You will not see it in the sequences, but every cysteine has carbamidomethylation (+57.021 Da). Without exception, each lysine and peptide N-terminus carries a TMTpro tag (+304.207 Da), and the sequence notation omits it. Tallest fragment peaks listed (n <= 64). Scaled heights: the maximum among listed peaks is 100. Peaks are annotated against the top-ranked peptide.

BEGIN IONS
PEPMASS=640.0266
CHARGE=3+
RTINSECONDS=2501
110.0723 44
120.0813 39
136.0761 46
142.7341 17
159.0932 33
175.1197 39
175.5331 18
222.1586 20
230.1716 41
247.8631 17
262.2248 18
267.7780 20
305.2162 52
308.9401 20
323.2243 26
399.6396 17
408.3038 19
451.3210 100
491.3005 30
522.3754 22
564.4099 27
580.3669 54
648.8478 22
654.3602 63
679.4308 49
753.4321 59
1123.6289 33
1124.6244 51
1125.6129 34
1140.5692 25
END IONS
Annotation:
451.3210  y1 +K
580.3669  y2 +E
679.4308  y3 +V
491.3005  b1 +W
654.3602  b2 +Y
753.4321  b3 +V
1140.5692  b8
136.0761  imm Y
159.0932  imm W
305.2162  cleaved tag
Sequence: WYVASDGGVVEK
Confidence in the match: secure, 99%
Modifications: only the fixed ones | Formula: C76[13C]14H138N16[15N]4O25 | Error: +4.5 ppm | Bond coverage: 7 of 11 | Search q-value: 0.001 | Source protein: FERM and PDZ domain-containing protein 4 (Frmpd4, A2AFR3) | Location: 1091-1102 | Neutral mass: 1917.058 Da

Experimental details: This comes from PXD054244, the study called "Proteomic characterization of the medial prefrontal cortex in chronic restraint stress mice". The sample was sourced from Mus musculus. Recorded for this sample: material: medial prefrontal cortex. Cleaved with trypsin. Measurements were performed with Orbitrap Fusion Lumos as the instrument.